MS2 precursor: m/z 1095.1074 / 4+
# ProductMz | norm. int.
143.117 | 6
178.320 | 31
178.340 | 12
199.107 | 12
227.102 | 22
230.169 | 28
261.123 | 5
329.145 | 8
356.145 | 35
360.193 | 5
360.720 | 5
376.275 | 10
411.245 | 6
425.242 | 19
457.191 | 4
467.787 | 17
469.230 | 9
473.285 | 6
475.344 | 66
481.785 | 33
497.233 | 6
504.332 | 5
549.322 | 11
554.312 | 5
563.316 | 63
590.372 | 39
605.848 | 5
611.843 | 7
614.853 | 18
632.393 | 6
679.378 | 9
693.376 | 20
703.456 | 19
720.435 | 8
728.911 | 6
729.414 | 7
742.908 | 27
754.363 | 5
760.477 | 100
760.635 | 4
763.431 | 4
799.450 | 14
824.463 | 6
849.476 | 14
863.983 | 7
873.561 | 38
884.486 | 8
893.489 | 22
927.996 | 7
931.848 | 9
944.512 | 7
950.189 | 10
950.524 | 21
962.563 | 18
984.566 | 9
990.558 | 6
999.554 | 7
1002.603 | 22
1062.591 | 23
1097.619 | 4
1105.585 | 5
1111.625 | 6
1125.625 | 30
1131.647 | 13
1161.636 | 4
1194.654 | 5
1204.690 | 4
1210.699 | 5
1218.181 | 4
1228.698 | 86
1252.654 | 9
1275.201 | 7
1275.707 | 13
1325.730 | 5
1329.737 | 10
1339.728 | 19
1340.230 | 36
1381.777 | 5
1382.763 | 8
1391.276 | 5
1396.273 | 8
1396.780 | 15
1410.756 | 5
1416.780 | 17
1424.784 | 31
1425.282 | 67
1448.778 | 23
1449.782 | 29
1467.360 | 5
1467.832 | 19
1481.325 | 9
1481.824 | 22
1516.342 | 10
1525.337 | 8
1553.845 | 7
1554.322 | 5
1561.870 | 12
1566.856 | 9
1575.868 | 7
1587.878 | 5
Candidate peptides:
#1 AGPHK[TMT6plex]EIYPYVIQELRPTLNELGISTPEELGLDK[TMT6plex]V 99%
Modified residues: a TMT 6/10/11-plex tag on K5 and a TMT 6/10/11-plex tag on K34 | Formula: C194[13C]8H324N46[15N]2O59 | Theoretical neutral mass: 4376.4037 Da | Precursor error: -0.7 ppm | Explained intensity: 74% | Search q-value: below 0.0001 | Protein match: Cytochrome c oxidase subunit 5A, mitochondrial (COX5A, P20674) | Protein positions: 116-150 | Measured neutral mass: 4376.400 Da
Ion assignments: 475.344 is y2 +K[TMT6plex]V; 590.372 is y3 +D; 703.456 is y4 +L; 760.477 is y5 +G; 873.561 is y6 +L; 1002.603 is y7 +E; 1131.647 is y8 +E; 1228.698 is y9 +P; 614.853 is y9^2; 1329.737 is y10 +T; 1416.780 is y11 +S; 720.435 is b5; 360.720 is b5^2; 849.476 is b6 +E; 425.242 is b6^2; 962.563 is b7 +I; 481.785 is b7^2; 1125.625 is b8 +Y; 563.316 is b8^2; 611.843 is b9^2 +P; 693.376 is b10^2 +Y; 742.908 is b11^2 +V; 799.450 is b12^2 +I; 927.996 is b14^2 +QE; 1062.591 is b16^2 +LR; 1161.636 is b18^2 +PT; 1218.181 is b19^2 +L; 1275.201 is b20^2 +N; 1339.728 is b21^2 +E; 893.489 is b21^3; 1396.273 is b22^2 +L; 1424.784 is b23^2 +G; 950.189 is b23^3; 1481.325 is b24^2 +I; 605.848 is y9-H2O^2; 554.312 is b8-H2O^2; 1566.856 is b26-NH3^2; 199.107 is int(PT); 227.102 is int(PE); 261.123 is int(YP); 356.145 is int(PEE); 360.193 is int(PYV); 457.191 is int(TPEE); 469.230 is int(PEEL); 230.169 is tag ion; 950.524 is b23^3 M+1; 1275.707 is b20^2 M+1; 1340.230 is b21^2 M+1; 1396.780 is b22^2 M+1; 1425.282 is b23^2 M+1; 1481.824 is b24^2 M+1

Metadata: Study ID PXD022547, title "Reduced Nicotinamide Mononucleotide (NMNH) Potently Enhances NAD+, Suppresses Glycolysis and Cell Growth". Species of origin: Homo sapiens. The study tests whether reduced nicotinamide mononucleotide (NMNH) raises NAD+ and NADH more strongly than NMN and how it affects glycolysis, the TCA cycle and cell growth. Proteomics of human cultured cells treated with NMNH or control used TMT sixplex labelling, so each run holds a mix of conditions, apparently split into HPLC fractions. Protein cleavage by trypsin. Instrument and fragmentation method: Orbitrap Fusion Lumos, HCD.